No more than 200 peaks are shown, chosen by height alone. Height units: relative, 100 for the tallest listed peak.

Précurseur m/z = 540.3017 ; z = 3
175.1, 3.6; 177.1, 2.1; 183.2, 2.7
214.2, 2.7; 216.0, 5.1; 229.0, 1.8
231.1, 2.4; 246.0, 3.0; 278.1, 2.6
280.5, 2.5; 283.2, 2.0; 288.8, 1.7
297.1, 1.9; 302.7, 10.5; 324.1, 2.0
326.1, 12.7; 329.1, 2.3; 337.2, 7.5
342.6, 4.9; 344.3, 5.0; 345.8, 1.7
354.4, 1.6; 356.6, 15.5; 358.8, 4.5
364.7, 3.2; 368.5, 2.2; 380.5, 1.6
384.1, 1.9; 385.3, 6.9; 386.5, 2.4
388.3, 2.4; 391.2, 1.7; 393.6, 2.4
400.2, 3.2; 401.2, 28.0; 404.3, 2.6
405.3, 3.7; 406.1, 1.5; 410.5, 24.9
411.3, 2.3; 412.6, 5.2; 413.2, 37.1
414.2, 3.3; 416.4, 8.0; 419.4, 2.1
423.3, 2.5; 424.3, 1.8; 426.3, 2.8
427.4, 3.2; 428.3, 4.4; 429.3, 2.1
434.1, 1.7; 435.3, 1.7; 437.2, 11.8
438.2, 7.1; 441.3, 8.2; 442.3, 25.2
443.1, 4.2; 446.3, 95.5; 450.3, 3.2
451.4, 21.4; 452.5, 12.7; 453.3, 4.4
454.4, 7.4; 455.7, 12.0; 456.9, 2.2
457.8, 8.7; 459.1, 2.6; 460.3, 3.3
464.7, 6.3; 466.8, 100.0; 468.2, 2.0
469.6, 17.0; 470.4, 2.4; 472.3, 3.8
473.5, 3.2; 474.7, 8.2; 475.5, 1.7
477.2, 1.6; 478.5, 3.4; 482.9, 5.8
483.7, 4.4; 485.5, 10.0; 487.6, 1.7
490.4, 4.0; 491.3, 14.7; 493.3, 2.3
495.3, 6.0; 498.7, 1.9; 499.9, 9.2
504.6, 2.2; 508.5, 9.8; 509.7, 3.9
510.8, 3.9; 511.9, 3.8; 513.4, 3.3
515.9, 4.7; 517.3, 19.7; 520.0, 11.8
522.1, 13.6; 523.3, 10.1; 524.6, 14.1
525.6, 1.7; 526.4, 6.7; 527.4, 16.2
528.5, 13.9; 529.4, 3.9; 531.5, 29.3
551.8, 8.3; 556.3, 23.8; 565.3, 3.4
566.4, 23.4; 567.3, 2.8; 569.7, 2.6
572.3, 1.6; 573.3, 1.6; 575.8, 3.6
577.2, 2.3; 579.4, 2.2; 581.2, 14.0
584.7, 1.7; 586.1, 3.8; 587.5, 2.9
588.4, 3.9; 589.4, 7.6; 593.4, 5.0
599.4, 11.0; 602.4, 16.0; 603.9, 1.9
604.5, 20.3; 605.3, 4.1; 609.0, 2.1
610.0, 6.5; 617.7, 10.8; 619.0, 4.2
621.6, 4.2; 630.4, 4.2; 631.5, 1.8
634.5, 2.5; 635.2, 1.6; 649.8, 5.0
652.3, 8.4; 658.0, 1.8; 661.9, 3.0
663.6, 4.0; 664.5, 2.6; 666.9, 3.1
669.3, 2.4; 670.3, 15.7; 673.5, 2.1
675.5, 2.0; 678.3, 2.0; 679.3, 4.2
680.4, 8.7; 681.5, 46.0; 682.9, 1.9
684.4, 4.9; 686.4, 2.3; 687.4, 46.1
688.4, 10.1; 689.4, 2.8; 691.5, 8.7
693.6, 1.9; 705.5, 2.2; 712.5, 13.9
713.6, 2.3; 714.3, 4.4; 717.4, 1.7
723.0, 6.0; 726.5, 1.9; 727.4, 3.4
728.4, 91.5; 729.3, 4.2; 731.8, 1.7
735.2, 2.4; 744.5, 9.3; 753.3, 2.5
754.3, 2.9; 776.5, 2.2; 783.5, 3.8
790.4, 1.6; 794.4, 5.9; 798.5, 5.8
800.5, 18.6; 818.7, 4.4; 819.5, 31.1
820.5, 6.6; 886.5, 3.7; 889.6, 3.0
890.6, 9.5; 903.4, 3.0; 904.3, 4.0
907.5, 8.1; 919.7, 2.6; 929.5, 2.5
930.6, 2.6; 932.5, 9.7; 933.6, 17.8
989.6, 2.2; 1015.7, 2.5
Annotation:
- y1, 175.1
- y3, 385.3
- y4, 442.3
- y5, 556.3
- y6, 687.4
- y7, 800.5
- y9++, 508.5
- b2, 491.3
- b4, 691.5
- b5, 819.5
- b6++, 466.8
- y6-NH3, 670.3
- b6-H2O++, 457.8
- y3 M+1, 386.5
- y6 M+1, 688.4
- b5 M+1, 820.5
Peptide call: (+304.21)-DALSQLMNGPIR
Match probability: 99%
Modifications: a TMTpro tag on the N-terminus | Formula: C63[13C]7H120N18[15N]2O21S | Bond coverage: 9 of 11 | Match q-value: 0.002 | Taxon: Homo sapiens | Observed mass: 1617.883 Da | Order taken from the database: D1-A2, P10-I11

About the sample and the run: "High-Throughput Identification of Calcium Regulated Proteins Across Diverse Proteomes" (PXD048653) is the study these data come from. The origin of the sample is Homo sapiens. Sample details: strain: HEK293T; material: cell lysate, soluble fraction after heating; treatment: thermal gradient 42-62 °C (PISA); fraction: 2. The protease used was trypsin. Mass spectrometer Orbitrap Eclipse, fragmentation CID. Fragment masses are of low resolution, good to about 0.5 m/z.